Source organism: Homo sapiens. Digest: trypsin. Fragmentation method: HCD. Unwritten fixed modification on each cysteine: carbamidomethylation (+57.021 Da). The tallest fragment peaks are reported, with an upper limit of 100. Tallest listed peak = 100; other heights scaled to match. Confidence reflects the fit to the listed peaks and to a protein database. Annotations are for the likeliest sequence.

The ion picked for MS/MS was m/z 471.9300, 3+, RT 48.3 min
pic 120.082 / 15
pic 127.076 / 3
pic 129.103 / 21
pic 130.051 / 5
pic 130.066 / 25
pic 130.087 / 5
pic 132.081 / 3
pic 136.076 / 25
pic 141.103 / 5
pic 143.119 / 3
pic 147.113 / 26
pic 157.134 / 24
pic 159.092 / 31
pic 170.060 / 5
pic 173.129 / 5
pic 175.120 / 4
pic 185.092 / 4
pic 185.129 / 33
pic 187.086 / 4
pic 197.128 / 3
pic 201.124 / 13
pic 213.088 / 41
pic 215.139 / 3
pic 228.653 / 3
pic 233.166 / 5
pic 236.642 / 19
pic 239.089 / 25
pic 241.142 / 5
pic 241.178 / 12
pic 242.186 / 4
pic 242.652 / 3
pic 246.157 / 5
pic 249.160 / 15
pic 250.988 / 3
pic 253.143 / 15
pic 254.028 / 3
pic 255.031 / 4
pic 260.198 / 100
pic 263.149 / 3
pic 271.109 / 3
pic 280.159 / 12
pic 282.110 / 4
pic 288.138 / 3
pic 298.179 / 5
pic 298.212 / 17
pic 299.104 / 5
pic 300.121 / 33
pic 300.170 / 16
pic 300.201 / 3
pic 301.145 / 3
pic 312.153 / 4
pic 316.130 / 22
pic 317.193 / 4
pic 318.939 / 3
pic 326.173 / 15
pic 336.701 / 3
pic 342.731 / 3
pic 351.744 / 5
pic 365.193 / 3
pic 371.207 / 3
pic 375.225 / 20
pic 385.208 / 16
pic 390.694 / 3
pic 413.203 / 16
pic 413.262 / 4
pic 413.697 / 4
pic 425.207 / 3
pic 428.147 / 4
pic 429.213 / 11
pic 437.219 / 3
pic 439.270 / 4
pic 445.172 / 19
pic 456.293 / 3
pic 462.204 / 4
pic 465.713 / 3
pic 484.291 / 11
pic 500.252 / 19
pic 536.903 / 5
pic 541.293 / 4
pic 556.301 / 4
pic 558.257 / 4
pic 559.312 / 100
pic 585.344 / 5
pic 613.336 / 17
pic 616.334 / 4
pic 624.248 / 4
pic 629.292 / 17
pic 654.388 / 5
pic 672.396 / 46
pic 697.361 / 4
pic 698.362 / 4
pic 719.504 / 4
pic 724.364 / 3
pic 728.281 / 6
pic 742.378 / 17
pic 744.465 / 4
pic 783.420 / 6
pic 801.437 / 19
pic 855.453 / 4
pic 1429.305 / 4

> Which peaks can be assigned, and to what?
147.11 y1 +K
260.20 y2 +I
375.23 y3 +D
236.64 y4 2+ +P
559.31 y5 +S
280.16 y5 2+
672.40 y6 +L
336.70 y6 2+
801.44 y7 +Q[Deamidated]
185.13 b2 +LA
298.21 b3 +I
484.29 b4 +W
613.34 b5 +E
742.38 b6 +Q[Deamidated]
129.10 y1-H2O
130.09 y1-NH3
242.19 y2-H2O
541.29 y5-H2O
654.39 y6-H2O
783.42 y7-H2O
724.36 b6-H2O
157.13 a2
585.34 a5
173.13 int(LS-CO)
185.09 int(SP)
201.12 int(LS)
213.09 int(PD)
282.11 int(SPD-H2O)
288.14 int(WE-CO)
298.18 int(LSP)
300.12 int(SPD)
300.17 int(IW)
316.13 int(WE)
326.17 int(PDI)
371.21 int(AIW)
413.20 int(LSPD)
429.21 int(IWE)
445.17 int(WEQ[Deamidated])
500.25 int(AIWE)
558.26 int(IWEQ[Deamidated])
159.09 imm(W)

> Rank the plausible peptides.
LAIWEQ[Deamidated]LSPDIK, probability 85% / LAIWEQLSPDIK with an M+1 precursor, probability 5%

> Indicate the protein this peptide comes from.
Dehydrogenase/reductase SDR family member 9 (DHRS9, Q9BPW9), residues 224 to 235.